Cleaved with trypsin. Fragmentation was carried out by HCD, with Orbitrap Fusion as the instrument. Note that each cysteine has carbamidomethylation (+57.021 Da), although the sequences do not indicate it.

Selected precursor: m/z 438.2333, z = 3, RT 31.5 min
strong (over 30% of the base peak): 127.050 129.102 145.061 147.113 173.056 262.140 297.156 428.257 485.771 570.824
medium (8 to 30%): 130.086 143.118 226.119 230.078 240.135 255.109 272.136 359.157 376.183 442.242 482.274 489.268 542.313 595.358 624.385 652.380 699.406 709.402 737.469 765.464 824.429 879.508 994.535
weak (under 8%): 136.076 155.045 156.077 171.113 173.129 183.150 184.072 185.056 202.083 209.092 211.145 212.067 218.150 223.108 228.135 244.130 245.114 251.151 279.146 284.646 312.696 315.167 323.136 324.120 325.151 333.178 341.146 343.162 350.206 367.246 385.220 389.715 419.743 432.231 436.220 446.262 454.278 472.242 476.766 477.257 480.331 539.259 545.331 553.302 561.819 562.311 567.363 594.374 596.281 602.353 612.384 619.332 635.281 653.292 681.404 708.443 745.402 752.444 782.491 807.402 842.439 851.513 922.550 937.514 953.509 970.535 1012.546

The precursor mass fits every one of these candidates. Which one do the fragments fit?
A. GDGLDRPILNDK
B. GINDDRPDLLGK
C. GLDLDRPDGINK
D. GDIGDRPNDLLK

Option A, GDGLDRPILNDK. Matched b and y ion counts: 17 for A, 3 for B, 2 for C and 10 for D.

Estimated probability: 99%
Fragment matches: 129.102 is y1-H2O, 130.086 is y1-NH3, 143.118 is internal-GL-CO, 145.061 is a2, 147.113 is y1, 155.045 is b2-H2O, 171.113 is internal-GL, 173.056 is b2, 183.150 is internal-PI-CO, 202.083 is a3, 211.145 is internal-PI, 212.067 is b3-H2O, 228.135 is internal-LN, 230.078 is b3, 244.130 is y2-H2O, 245.114 is y2-NH3, 262.140 is y2, 272.136 is internal-DR, 315.167 is a4, 325.151 is b4-H2O, 343.162 is b4, 350.206 is y6²⁺, 359.157 is y3-NH3, 367.246 is internal-RPI, 376.183 is y3, 385.220 is internal-LDR, 419.743 is y7-NH3²⁺, 428.257 is y7²⁺, 432.231 is precursor-H2O³⁺, 442.242 is internal-GLDR, 472.242 is y4-NH3, 476.766 is y8-H2O²⁺, 477.257 is y8-NH3²⁺, 480.331 is internal-RPIL, 482.274 is internal-LDRP, 485.771 is y8²⁺, 489.268 is y4, 542.313 is y9²⁺, 553.302 is internal-PILND, 561.819 is y10-H2O²⁺, 562.311 is y10-NH3²⁺, 570.824 is y10²⁺, 596.281 is b6-H2O, 602.353 is y5, 619.332 is y11-H2O²⁺, 699.406 is y6, 807.402 is b8-NH3, 824.429 is b8, 937.514 is b9, 953.509 is y8-NH3, 970.535 is y8